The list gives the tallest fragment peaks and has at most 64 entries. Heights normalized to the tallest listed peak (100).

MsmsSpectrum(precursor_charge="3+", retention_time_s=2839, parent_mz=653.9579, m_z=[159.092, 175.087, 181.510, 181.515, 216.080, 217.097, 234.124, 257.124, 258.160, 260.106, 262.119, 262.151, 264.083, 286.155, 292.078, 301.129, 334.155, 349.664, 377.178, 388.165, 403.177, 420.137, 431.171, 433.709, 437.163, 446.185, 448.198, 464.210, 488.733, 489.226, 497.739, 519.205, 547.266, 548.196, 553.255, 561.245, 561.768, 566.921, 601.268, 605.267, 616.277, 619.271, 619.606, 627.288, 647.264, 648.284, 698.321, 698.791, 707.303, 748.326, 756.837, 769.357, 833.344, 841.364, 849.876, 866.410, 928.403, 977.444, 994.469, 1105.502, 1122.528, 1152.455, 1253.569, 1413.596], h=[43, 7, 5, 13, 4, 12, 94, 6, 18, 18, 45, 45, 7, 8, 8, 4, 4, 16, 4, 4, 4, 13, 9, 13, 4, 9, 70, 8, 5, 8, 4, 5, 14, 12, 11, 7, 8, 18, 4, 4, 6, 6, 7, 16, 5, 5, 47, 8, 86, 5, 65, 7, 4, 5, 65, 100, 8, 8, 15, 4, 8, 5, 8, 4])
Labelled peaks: 159.092 is Imm-W, 234.124 is a2, 257.124 is internal QQ, 258.160 is internal WV-CO, 260.106 is internal VC[Carbamidomethyl], 262.119 is b2, 262.151 is y2, 264.083 is internal C[Carbamidomethyl]M-CO, 286.155 is internal WV, 292.078 is internal C[Carbamidomethyl]M, 334.155 is internal FW, 349.664 is y6++, 377.178 is y3, 388.165 is internal MQQ, 420.137 is internal C[Carbamidomethyl]MQ, 431.171 is b3-NH3, 433.709 is y8++, 446.185 is internal WVC[Carbamidomethyl], 448.198 is b3, 464.210 is y4, 488.733 is y9-H2O++, 489.226 is y9-NH3++, 497.739 is y9++, 519.205 is internal VC[Carbamidomethyl]MQ, 547.266 is b4, 548.196 is internal C[Carbamidomethyl]MQQ, 553.255 is y10-NH3++, 561.768 is y10++, 566.921 is y14+++, 601.268 is y5, 605.267 is internal PAPHSD, 627.288 is y11++, 648.284 is parent-NH3+++, 698.321 is y6, 698.791 is y12-NH3++, 707.303 is b5, 748.326 is y13-NH3++, 756.837 is y13++, 769.357 is y7, 866.410 is y8, 977.444 is y9-NH3, 994.469 is y9, 1105.502 is y10-NH3, 1122.528 is y10, 1253.569 is y11, 1413.596 is y12
Peptide matches:
#1 NFWVC[Carbamidomethyl]MQQPAPHSDSR | very strong, 99%
Modified residues: carbamidomethylation on C5
Calculated monoisotopic mass: 1958.8516 Da
Precursor error: +0.1 ppm
Bond coverage: 13 of 15
Source protein: Dynein regulatory complex subunit 7 (CHLRE_14g612700v5, A0A2K3CXC4)
Organism: Chlamydomonas reinhardtii
Observed mass: 1958.852 Da
Residues the ladder does not order: N1-F2, S15-R16

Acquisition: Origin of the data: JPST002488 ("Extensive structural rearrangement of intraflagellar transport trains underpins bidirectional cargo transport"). The sample analysed here came from Chlamydomonas reinhardtii. The sample: strain: CC-4422 (dhc1b-3, mt+); genotype: dhc1b-3 temperature-sensitive dynein-2 heavy chain mutant; material: cilia; treatment: 34 °C for 10 hours, in situ DSSO cross-linking; medium: Tris-acetate-phosphate (TAP); extract: DSSO cross-linked peptides, size exclusion chromatography fraction; fraction: SEC B12. enzyme=trypsin. These spectra were measured on Orbitrap Eclipse.